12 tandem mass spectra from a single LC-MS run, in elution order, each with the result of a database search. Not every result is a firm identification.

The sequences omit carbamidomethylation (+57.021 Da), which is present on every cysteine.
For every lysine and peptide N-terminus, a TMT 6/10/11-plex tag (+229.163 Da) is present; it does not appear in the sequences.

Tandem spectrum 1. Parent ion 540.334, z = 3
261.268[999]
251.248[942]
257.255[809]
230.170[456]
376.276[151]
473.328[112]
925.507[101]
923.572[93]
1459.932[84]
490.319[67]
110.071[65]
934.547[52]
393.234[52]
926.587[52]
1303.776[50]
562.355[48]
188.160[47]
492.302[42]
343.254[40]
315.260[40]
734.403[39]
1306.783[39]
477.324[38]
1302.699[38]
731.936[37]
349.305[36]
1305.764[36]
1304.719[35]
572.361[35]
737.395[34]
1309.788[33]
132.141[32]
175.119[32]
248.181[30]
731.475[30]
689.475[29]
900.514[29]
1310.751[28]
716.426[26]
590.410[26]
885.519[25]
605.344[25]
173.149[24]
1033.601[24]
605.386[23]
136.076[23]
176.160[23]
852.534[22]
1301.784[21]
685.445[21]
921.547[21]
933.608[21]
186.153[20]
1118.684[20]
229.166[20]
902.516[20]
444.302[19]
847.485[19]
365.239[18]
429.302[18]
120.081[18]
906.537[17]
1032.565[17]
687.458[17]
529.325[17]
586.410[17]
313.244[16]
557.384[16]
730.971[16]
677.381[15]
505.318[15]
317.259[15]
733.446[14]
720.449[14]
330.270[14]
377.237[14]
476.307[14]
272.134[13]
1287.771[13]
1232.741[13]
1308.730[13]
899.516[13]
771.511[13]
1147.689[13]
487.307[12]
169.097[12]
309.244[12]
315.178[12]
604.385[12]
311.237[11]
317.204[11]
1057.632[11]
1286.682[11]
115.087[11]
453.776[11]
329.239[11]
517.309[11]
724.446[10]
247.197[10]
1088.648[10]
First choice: KGQIGDWK
Probability correct: 0.90
Bonds covered: 6 of 7
Protein: Sulfotransferase domain-containing protein (MGAL_10B000678, A0A8B6GSQ8)
Residues: 275-282
Marked peaks:
m/z 230.170: cleaved tag
m/z 376.276: y1
m/z 562.355: y2
m/z 734.403: y4
m/z 847.485: y5
m/z 1032.565: y7
m/z 529.325: b6++
m/z 677.381: y3
m/z 1057.632: b6

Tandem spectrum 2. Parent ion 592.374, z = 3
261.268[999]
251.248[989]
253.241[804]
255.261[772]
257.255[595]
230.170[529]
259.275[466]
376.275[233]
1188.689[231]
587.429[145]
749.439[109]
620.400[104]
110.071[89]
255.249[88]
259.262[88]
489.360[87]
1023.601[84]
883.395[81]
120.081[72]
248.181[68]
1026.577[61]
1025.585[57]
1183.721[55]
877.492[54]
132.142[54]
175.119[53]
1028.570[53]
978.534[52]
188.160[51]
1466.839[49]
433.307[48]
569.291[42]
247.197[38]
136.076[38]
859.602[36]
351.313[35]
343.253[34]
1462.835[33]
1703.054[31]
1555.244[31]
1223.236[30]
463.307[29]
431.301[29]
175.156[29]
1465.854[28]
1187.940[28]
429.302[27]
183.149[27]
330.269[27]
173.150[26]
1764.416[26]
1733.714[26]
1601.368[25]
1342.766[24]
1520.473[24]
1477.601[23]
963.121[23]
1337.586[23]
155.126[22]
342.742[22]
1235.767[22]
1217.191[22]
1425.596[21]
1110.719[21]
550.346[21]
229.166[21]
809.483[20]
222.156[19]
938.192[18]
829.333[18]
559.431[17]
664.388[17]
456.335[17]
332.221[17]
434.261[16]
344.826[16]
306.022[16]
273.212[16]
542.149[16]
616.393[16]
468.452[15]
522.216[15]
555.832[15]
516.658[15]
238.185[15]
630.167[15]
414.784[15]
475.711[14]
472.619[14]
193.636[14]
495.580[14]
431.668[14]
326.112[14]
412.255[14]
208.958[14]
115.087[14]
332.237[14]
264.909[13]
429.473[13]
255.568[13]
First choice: KPLTQEMIK
Probability correct: 0.90
Bonds covered: 8 of 8
Protein: Cilia- and flagella-associated protein 54 (MGAL_10B075057, A0A8B6BSB9)
Residues: 2399-2407
Marked peaks:
m/z 230.170: cleaved tag
m/z 376.275: y1
m/z 1188.689: y8
m/z 587.429: b1
m/z 749.439: y4
m/z 620.400: y3
m/z 489.360: y2
m/z 877.492: y5
m/z 978.534: y6
m/z 342.742: b2++
m/z 559.431: a1

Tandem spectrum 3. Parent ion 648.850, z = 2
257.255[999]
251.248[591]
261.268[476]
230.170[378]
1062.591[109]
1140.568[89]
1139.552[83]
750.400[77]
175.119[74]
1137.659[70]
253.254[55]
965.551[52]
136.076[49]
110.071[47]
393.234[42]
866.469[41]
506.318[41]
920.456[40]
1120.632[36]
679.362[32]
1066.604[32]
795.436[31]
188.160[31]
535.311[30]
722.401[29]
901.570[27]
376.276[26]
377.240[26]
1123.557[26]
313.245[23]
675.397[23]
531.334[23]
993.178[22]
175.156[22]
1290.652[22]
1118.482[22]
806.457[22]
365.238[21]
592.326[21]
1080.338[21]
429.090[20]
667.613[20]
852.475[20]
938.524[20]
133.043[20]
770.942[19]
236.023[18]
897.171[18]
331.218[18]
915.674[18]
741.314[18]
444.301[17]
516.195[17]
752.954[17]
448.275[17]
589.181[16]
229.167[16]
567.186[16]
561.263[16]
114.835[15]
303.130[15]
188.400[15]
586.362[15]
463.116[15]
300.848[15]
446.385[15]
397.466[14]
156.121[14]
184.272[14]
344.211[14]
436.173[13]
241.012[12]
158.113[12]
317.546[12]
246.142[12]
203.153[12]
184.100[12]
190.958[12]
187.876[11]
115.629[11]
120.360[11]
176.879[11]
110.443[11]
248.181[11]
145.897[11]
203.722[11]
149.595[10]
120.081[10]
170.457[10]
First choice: FASGSAVLCR
Probability correct: 0.90
Bonds covered: 7 of 9
Marked peaks:
m/z 230.170: cleaved tag
m/z 750.400: b6
m/z 175.119: y1
m/z 920.456: y9
m/z 679.362: b5
m/z 535.311: b3
m/z 722.401: a6
m/z 377.240: b1
m/z 592.326: b4
m/z 133.043: immonium C(cam)
m/z 448.275: b2
m/z 120.081: immonium F

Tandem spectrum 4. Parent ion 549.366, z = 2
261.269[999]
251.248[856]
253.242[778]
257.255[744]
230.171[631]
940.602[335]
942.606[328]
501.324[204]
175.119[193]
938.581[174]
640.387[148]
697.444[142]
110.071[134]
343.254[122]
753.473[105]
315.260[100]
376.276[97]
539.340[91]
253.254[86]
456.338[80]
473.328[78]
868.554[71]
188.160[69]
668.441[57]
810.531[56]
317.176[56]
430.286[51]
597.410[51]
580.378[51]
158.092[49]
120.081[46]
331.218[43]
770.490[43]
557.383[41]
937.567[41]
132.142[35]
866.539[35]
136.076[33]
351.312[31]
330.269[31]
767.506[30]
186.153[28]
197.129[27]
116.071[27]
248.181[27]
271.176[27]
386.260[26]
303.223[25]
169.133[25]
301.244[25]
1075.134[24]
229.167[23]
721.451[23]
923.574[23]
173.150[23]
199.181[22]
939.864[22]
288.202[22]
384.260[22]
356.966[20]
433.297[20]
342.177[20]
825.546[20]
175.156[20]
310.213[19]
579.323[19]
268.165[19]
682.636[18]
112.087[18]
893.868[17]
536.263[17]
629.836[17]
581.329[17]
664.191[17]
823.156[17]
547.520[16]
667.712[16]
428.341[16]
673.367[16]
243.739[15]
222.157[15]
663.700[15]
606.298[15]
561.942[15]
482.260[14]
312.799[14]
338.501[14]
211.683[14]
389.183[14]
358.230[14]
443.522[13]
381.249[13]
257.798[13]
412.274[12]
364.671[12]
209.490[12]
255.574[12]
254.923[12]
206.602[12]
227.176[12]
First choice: TVAPVLIR
Probability correct: 0.90
Bonds covered: 6 of 7
Protein: MRH domain-containing protein (MGAL_10B020092, A0A8B6GV17)
Residues: 32-39
Marked peaks:
m/z 230.171: cleaved tag
m/z 501.324: b3
m/z 175.119: y1
m/z 697.444: b5
m/z 473.328: a3
m/z 668.441: y6
m/z 810.531: b6
m/z 430.286: b2
m/z 597.410: y5
m/z 580.378: y5-NH3
m/z 158.092: y1-NH3
m/z 331.218: b1
m/z 767.506: y7
m/z 271.176: y2-NH3
m/z 303.223: a1
m/z 288.202: y2
m/z 384.260: y7++
m/z 112.087: immonium R-NH3
m/z 412.274: b2-H2O

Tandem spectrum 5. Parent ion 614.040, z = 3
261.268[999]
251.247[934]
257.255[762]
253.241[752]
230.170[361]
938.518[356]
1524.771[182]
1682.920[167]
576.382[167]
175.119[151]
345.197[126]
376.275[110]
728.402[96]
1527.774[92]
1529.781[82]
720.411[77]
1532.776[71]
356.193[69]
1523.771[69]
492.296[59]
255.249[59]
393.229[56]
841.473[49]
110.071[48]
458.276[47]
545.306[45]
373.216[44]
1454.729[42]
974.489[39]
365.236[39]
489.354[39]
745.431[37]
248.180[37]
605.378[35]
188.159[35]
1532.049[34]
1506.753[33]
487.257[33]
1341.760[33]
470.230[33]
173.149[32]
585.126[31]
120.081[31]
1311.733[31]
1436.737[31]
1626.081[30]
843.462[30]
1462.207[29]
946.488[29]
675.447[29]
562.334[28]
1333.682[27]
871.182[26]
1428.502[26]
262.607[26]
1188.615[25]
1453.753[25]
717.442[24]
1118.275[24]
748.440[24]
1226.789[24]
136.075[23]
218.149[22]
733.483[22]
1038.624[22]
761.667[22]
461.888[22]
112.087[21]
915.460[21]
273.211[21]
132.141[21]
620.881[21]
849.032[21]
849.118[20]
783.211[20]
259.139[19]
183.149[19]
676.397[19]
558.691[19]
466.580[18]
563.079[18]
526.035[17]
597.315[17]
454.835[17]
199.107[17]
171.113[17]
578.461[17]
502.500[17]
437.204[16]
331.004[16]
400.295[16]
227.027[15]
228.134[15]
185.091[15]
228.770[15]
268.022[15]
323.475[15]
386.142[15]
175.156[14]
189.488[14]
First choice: DLSKPIGALNPTR
Probability correct: 0.90
Bonds covered: 10 of 12
Protein: BEACH domain-containing protein (MGAL_10B025044, A0A8B6EES1)
Residues: 112-124
Marked peaks:
m/z 230.170: cleaved tag
m/z 938.518: y9
m/z 175.119: y1
m/z 345.197: b1
m/z 728.402: y7
m/z 356.193: y3-NH3
m/z 841.473: y8
m/z 458.276: b2
m/z 545.306: b3
m/z 373.216: y3
m/z 487.257: y4
m/z 470.230: y4-NH3
m/z 748.440: y12++
m/z 112.087: immonium R-NH3
m/z 620.881: b8++
m/z 259.139: y2-NH3

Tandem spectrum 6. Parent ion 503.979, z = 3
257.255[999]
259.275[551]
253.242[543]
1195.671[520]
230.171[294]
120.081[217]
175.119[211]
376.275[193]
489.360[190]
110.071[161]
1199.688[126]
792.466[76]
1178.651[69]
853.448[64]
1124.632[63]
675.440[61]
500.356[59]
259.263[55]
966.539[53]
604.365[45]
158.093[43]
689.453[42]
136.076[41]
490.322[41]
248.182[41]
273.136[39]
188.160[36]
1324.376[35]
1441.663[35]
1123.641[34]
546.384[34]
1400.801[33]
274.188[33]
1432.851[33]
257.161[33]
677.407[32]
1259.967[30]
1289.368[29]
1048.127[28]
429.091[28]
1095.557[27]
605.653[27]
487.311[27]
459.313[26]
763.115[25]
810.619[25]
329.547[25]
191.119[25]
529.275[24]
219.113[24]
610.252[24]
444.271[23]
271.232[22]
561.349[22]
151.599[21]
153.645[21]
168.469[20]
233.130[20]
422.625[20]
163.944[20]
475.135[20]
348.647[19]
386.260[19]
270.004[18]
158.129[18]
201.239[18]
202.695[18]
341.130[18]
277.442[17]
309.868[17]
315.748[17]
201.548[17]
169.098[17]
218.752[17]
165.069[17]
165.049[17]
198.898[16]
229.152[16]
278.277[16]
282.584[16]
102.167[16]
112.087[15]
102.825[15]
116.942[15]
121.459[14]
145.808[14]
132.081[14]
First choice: MKYELLVR
Probability correct: 0.90
Bonds covered: 4 of 7
Marked peaks:
m/z 230.171: cleaved tag
m/z 175.119: y1
m/z 792.466: y6
m/z 500.356: y4
m/z 158.093: y1-NH3
m/z 136.076: immonium Y
m/z 274.188: y2
m/z 257.161: y2-NH3
m/z 112.087: immonium R-NH3

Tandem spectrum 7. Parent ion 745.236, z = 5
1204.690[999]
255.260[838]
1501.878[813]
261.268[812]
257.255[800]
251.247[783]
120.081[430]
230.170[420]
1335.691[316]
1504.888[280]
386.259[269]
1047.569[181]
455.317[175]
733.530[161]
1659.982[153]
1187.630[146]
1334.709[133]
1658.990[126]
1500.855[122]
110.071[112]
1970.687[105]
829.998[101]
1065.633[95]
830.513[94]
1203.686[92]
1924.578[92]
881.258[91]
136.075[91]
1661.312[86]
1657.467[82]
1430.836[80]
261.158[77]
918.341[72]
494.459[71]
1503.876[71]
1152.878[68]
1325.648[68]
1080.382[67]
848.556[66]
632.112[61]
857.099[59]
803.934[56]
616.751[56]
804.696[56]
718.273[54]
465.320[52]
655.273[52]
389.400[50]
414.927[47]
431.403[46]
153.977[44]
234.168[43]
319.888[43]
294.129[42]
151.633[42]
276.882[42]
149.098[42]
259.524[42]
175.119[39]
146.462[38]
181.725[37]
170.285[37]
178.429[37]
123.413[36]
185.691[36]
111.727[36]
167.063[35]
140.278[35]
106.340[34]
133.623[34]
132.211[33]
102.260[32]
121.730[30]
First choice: KQDNGEGFLGTVIFVPKPGSDDKK
Probability correct: 0.90
Bonds covered: 7 of 23
Protein: Poly [ADP-ribose] polymerase (MGAL_10B083871, A0A8B6CDI4)
Residues: 28-51
Marked peaks:
m/z 1204.690: y7
m/z 120.081: immonium F
m/z 230.170: cleaved tag
m/z 733.530: y2
m/z 1659.982: y9 isotope
m/z 1187.630: b7
m/z 1334.709: b8
m/z 1658.990: y9
m/z 829.998: y9++
m/z 830.513: b3
m/z 848.556: y3

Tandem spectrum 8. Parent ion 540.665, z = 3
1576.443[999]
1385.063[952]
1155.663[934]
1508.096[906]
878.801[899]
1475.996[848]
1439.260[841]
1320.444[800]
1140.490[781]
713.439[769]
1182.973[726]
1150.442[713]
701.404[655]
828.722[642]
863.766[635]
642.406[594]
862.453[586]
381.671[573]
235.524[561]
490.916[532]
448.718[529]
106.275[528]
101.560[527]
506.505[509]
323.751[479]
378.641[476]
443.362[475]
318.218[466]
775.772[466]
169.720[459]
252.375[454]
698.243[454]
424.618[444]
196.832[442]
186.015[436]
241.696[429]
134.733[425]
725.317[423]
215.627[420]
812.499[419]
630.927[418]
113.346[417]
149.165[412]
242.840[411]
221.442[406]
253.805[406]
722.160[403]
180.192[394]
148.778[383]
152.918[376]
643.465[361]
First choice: AELLGVMSITK
Probability correct: 0.60
Marked peaks:
m/z 713.439: b5
m/z 812.499: b6

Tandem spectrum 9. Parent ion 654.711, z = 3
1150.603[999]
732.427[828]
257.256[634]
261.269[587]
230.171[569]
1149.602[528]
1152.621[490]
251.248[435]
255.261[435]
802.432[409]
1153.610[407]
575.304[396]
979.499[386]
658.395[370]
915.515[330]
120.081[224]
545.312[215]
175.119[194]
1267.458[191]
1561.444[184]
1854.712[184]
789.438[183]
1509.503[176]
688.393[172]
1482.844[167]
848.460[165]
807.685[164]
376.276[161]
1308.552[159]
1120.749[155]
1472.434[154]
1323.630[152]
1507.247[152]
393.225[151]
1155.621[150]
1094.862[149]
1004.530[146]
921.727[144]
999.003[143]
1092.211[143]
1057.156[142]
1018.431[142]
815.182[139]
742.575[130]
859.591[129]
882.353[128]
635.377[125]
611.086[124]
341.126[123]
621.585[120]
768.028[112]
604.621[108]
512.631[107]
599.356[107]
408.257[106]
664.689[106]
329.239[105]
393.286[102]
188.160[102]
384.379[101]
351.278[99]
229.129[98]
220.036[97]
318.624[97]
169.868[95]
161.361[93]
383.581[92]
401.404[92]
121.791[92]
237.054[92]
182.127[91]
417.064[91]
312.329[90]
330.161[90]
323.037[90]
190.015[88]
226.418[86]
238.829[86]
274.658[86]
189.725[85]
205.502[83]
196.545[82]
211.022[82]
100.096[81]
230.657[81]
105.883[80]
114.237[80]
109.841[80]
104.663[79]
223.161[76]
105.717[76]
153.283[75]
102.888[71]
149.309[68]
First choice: ESVIMTNILPCVK
Probability correct: 0.90
Bonds covered: 7 of 12
Protein: Serine/threonine-protein phosphatase 2A regulatory subunit A (MGAL_10B028679, A0A8B6HB25)
Residues: 320-332
Marked peaks:
m/z 732.427: y4
m/z 230.171: cleaved tag
m/z 658.395: b4
m/z 545.312: b3
m/z 789.438: b5
m/z 376.276: y1
m/z 1004.530: b7
m/z 635.377: y3

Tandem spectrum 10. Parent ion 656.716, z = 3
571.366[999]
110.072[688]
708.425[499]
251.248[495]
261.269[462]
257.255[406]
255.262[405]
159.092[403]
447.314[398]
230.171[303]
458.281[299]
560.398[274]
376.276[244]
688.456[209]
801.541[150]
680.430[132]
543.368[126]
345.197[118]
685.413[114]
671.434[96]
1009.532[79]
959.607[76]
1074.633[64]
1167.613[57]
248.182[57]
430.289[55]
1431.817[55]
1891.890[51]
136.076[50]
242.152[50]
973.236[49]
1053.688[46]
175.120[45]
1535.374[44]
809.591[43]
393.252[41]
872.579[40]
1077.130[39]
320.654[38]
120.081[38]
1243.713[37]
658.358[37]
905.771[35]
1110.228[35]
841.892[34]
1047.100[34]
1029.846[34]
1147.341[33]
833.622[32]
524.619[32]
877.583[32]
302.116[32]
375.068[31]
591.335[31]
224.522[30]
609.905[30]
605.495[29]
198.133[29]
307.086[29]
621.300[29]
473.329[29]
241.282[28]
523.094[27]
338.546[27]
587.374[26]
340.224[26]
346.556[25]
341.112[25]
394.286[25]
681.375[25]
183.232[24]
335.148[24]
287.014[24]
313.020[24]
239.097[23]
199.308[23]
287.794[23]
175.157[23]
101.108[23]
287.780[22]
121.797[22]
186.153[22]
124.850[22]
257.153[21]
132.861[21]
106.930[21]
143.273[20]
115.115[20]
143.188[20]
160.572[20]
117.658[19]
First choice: DLLHWDSALQLAK
Probability correct: 0.99
Bonds covered: 12 of 12
Marked peaks:
m/z 571.366: b3
m/z 110.072: immonium H
m/z 708.425: b4
m/z 159.092: immonium W
m/z 447.314: y2
m/z 230.171: cleaved tag
m/z 458.281: b2
m/z 560.398: y3
m/z 376.276: y1
m/z 688.456: y4
m/z 801.541: y5
m/z 680.430: a4
m/z 543.368: a3
m/z 345.197: b1
m/z 671.434: y4-NH3
m/z 1009.532: b6
m/z 959.607: y7
m/z 1074.633: y8
m/z 430.289: a2
m/z 242.152: internal-LQ
m/z 872.579: y6
m/z 302.116: internal-WD

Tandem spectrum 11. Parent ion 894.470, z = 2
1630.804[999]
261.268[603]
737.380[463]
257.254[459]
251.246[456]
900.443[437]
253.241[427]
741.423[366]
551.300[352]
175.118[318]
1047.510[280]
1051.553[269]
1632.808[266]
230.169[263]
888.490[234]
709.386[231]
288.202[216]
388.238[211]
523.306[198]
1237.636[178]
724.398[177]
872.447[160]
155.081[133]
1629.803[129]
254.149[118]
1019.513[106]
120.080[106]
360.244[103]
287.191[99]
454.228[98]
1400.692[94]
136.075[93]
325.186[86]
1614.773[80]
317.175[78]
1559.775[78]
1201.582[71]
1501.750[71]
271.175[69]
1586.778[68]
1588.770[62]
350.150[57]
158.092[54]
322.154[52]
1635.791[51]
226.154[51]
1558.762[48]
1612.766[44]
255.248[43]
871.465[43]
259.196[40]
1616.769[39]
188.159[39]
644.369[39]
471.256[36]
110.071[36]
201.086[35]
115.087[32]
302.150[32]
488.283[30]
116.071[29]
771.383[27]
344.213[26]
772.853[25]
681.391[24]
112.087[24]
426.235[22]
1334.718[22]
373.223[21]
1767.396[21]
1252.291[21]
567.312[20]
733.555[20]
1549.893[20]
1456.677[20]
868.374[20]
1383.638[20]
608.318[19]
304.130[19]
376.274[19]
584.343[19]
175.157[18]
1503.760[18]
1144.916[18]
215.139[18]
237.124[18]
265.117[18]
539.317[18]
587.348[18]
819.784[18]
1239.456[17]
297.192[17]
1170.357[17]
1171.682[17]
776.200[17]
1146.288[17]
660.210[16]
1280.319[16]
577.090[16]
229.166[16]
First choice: GTYWYFPGVAELR
Probability correct: 0.99
Bonds covered: 11 of 12
Protein: Dyp-type peroxidase C-terminal domain-containing protein (MGAL_10B038734, A0A8B6GYJ9)
Residues: 370-382
Marked peaks:
m/z 737.380: b4
m/z 900.443: b5
m/z 741.423: y7
m/z 551.300: b3
m/z 175.118: y1
m/z 1047.510: b6
m/z 1051.553: y9
m/z 230.169: cleaved tag
m/z 888.490: y8
m/z 709.386: a4
m/z 288.202: y2
m/z 388.238: b2
m/z 523.306: a3
m/z 1237.636: y10
m/z 724.398: y7-NH3
m/z 872.447: a5
m/z 155.081: internal-PG
m/z 254.149: internal-PGV
m/z 1019.513: a6
m/z 120.080: immonium F
m/z 360.244: a2
m/z 287.191: b1
m/z 454.228: internal-PGVAE
m/z 1400.692: y11
m/z 136.075: immonium Y
m/z 325.186: internal-PGVA
m/z 1201.582: b8
m/z 1501.750: y12
m/z 271.175: y2-NH3
m/z 350.150: internal-YW
m/z 158.092: y1-NH3
m/z 322.154: internal-YW-CO
m/z 871.465: y8-NH3
m/z 259.196: a1
m/z 644.369: y6
m/z 471.256: y4-NH3
m/z 201.086: internal-AE
m/z 302.150: internal-FPG
m/z 488.283: y4
m/z 112.087: immonium R-NH3
m/z 567.312: internal-PGVAEL
m/z 237.124: internal-TY-CO
m/z 265.117: internal-TY
m/z 587.348: y5

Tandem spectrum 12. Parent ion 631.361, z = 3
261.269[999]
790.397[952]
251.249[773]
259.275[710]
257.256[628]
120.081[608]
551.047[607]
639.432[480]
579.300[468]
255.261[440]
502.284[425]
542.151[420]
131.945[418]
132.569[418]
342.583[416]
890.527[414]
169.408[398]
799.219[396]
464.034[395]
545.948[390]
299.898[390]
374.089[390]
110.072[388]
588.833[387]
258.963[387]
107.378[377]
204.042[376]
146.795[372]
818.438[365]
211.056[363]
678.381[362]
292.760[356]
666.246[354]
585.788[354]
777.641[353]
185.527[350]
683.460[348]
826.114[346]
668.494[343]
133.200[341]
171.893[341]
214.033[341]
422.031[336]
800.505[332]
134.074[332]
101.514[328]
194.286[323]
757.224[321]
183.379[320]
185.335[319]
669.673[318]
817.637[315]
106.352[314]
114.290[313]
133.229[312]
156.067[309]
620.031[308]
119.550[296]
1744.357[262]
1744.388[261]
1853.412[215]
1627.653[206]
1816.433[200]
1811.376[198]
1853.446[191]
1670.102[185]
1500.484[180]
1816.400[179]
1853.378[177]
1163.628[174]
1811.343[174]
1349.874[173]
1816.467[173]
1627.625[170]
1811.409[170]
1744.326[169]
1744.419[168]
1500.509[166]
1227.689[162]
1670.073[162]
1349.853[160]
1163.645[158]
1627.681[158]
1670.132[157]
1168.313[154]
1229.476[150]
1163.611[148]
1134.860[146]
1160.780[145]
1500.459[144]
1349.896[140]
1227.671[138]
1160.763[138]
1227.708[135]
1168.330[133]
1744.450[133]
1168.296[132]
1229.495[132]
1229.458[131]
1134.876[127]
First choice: DYAPNIVVLITTSTR
Probability correct: 0.90
Bonds covered: 4 of 14
Protein: Collagen, type VI, alpha (MGAL_10B022863, A0A8B6H779)
Residues: 5910-5924
Marked peaks:
m/z 790.397: b5
m/z 579.300: b3
m/z 890.527: y8
m/z 678.381: y6

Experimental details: In terms of species, the sample is from Mytilus galloprovincialis. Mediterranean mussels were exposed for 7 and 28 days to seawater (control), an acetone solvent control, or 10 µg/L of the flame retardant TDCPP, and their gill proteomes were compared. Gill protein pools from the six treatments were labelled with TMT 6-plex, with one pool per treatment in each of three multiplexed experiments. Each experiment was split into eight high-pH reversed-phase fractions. Proteins were subjected to digestion with trypsin. These spectra were measured on LTQ Orbitrap Elite.